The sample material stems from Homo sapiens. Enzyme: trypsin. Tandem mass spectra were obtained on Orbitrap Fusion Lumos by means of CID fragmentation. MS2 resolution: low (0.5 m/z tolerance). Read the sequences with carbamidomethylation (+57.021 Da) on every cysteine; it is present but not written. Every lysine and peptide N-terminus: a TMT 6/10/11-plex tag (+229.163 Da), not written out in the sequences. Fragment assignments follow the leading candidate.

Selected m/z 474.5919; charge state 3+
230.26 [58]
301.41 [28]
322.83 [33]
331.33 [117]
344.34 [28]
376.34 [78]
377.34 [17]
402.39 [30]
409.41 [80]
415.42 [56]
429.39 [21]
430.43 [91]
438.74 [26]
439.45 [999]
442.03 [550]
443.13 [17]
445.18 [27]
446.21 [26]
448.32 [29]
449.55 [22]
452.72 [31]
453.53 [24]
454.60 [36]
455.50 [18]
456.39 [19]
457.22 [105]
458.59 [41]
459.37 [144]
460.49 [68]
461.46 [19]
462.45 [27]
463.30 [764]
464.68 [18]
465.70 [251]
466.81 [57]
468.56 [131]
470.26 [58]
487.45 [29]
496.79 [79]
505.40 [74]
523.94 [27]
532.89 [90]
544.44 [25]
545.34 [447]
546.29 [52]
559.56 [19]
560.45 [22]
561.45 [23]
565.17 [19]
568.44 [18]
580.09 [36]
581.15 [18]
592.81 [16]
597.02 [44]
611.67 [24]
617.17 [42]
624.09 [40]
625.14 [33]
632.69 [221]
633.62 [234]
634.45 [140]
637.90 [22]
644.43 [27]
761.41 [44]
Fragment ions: 376.34 y1 +K, 505.40 y2 +E, 331.33 y3++ +R, 439.45 y5++ +SE, 496.79 y6++ +D, 561.45 y7++ +E, 301.41 b1 +A, 545.34 b3 +ED, 761.41 b5 +SE, 459.37 b6++ +R, 644.43 y3-NH3, 402.39 a2, 430.43 b2 or y5-H2O++, 468.56 p-H2O+++, 377.34 y1 M+1, 546.29 b3 M+1
Top candidate: AEDSEREK
Estimated confidence: 99%
Chemical formula: C53[13C]8H102N14[15N]2O22
Theoretical neutral mass: 1420.7564 Da
Mass error: -1.8 ppm
Matched intensity: 40%
Bond coverage: 6 of 7
Species: Homo sapiens